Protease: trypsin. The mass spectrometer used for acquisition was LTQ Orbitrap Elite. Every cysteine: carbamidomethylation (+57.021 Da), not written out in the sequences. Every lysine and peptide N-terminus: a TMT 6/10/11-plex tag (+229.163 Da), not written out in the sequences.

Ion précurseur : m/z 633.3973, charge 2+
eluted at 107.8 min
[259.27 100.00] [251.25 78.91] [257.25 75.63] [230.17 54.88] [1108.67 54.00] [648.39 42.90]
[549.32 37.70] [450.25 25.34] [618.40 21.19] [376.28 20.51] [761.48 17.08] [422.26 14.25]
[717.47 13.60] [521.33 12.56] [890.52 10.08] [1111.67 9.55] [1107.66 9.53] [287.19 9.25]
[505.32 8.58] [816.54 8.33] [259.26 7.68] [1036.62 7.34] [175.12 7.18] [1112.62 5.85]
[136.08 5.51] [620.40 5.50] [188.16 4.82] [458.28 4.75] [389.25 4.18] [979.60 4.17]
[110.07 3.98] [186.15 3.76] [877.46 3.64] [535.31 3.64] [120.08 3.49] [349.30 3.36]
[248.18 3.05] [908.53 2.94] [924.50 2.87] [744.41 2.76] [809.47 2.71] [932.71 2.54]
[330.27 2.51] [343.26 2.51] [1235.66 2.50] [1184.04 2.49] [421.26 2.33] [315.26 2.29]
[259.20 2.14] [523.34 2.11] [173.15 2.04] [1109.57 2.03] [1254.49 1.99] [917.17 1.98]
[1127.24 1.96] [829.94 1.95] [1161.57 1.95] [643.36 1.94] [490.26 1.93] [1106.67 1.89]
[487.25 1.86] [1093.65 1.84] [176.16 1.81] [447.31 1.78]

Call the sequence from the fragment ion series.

In neutral form, the 2+ precursor at m/z 633.3973 has a mass of 1264.780 Da.

The y series is read from the C-terminus and starts from water plus a proton (19.018):
y1 376.28: +357.26 = K(+229.16)
y2 505.32: +129.04 = E
y3 618.40: +113.08 = L/I
y4 717.47: +99.07 = V
y5 816.54: +99.07 = V
y6 979.60: +163.06 = Y
What is left from the last y ion to MH+: 286.19 = G with the terminal +229.16

b ladder as read from the N-terminus, with a proton (1.007) as the base:
b1 287.19: +286.18 = G with the terminal +229.16
b2 450.25: +163.06 = Y
b3 549.32: +99.07 = V
b4 648.39: +99.07 = V
b5 761.48: +113.09 = L/I
b6 890.52: +129.04 = E
Going from the last b ion to the whole peptide (MH+ minus water): 357.26 = K(+229.16)

The peptide assignment is GYVVIEK, for which the calculated mass is 1264.780 Da. Caveat: nothing in these steps tells L from I.

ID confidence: near certain
Peak identities:
| m/z | ion |
|---|---|
| 136.08 | immonium Y |
| 230.17 | tag ion |
| 259.20 | a_1 |
| 287.19 | b_1 |
| 376.28 | y_1 |
| 422.26 | a_2 |
| 450.25 | b_2 |
| 505.32 | y_2 |
| 521.33 | a_3 |
| 549.32 | b_3 |
| 618.40 | y_3 |
| 620.40 | a_4 |
| 648.39 | b_4 |
| 717.47 | y_4 |
| 761.48 | b_5 |
| 816.54 | y_5 |
| 890.52 | b_6 |
| 979.60 | y_6 |